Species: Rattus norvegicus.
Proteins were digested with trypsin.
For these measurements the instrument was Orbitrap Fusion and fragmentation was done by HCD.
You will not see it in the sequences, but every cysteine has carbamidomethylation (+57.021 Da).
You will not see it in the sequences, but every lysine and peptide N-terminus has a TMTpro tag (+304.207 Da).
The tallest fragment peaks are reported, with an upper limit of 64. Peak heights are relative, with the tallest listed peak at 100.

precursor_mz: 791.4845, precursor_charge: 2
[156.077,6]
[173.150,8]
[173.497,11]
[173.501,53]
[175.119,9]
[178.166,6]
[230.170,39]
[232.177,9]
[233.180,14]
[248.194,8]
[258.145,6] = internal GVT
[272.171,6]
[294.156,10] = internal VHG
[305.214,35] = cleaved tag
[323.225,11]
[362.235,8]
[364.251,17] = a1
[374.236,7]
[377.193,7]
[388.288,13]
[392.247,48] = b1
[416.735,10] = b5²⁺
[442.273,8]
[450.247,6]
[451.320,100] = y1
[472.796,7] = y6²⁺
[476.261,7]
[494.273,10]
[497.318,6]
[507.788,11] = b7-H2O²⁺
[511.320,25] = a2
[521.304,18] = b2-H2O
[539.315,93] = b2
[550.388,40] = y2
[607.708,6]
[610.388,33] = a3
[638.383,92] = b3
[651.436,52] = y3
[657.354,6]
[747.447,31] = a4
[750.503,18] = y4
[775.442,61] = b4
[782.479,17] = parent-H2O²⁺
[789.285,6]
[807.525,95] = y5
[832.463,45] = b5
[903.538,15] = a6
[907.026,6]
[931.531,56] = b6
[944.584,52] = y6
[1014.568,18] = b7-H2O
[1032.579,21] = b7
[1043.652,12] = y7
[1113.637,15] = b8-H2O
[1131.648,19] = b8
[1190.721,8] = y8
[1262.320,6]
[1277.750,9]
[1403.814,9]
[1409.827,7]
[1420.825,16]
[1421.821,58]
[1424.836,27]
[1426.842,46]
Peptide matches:
1. SFVHGVTVK 99%
Modified residues: only the fixed ones | Chemical formula: C61[13C]14H122N14[15N]4O18